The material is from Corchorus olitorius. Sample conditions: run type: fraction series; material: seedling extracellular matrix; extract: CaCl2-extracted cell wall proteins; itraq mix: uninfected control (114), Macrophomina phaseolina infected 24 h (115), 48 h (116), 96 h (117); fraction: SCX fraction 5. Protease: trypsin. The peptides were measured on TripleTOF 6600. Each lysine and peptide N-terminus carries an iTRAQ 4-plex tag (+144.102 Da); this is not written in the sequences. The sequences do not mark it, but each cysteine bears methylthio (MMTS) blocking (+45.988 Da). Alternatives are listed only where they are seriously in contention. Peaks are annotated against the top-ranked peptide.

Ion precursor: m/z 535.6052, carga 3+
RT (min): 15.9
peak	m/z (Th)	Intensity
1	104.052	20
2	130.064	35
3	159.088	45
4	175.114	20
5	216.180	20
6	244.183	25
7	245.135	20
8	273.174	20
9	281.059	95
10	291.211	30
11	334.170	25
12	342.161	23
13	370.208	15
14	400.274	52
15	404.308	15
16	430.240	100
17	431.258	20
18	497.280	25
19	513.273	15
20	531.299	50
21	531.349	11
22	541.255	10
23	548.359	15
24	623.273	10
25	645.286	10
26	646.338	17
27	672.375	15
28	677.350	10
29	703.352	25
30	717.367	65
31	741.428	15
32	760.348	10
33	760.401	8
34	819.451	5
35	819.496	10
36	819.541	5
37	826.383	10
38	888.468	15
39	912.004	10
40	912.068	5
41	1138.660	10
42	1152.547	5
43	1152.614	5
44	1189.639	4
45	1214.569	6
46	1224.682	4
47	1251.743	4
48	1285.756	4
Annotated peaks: 175.114 y1, 430.240 y4, 717.367 y6, 244.183 b1, 400.274 b3, 531.299 b4, 646.338 b5, 703.352 b6, 760.401 b7, 888.468 b8, 513.273 y5-H2O, 623.273 y12-NH3 2+, 216.180 a1, 104.052 Imm-M
Proposed peptide: VVGMDGGQWTPASR (confident)
Calculated monoisotopic mass: 1603.7899 Da | Backbone bonds with an ion: 9 of 13 | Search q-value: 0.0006 | From protein: Multicopper oxidase, type 1 (COLO4_26051, A0A1R3HZ71) | Protein's organism: Corchorus olitorius | Precursor neutral mass: 1603.794 Da | Order not shown by the fragments: V2-G3, W9-T10, P11-S13